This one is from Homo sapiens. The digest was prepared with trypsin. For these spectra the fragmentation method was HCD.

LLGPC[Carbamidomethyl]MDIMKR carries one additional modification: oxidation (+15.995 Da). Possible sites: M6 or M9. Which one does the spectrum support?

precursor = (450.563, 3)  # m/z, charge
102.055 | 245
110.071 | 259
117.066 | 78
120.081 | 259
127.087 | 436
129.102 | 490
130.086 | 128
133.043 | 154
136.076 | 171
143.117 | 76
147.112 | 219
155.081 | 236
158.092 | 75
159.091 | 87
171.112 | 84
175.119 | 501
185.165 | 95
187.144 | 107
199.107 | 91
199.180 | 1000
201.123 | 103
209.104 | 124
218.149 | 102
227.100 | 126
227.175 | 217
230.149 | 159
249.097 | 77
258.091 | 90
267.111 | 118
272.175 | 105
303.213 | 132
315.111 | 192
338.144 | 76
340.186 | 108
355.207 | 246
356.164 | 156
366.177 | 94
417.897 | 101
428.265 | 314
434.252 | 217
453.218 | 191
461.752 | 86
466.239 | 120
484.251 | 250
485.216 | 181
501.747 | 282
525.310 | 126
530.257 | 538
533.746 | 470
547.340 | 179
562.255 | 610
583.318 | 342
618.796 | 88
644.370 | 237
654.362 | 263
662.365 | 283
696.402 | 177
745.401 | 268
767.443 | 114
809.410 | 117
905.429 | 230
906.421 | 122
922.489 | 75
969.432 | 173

M6 is the site: LLGPC[Carbamidomethyl]M[Oxidation]DIMKR. y3 at 434.252, y4 at 547.340 and y5 at 662.365 will fit M6 but will not fit M9.

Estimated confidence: 0.99
Labelled peaks: y1 +R (175.119) | y2 +K (303.213) | y3 +M (434.252) | y4 +I (547.340) | y5 +D (662.365) | y6 +M[Oxidation] (809.410) | y7 +C[Carbamidomethyl] (969.432) | y7^2+ (485.216) | y8^2+ +P (533.746) | y8^3+ (356.164) | y9^2+ +G (562.255) | y10^2+ +L (618.796) | b2 +LL (227.175) | y1-NH3 (158.092) | y6-CH4SO (745.401) | y7-CH4SO (905.429) | y7-CH4SO^2+ (453.218) | y8-CH4SO^2+ (501.747) | y9-CH4SO^2+ (530.257) | a2 (199.180) | internal-GPC[Carbamidomethyl] (315.111) | immonium C(cam) (133.043)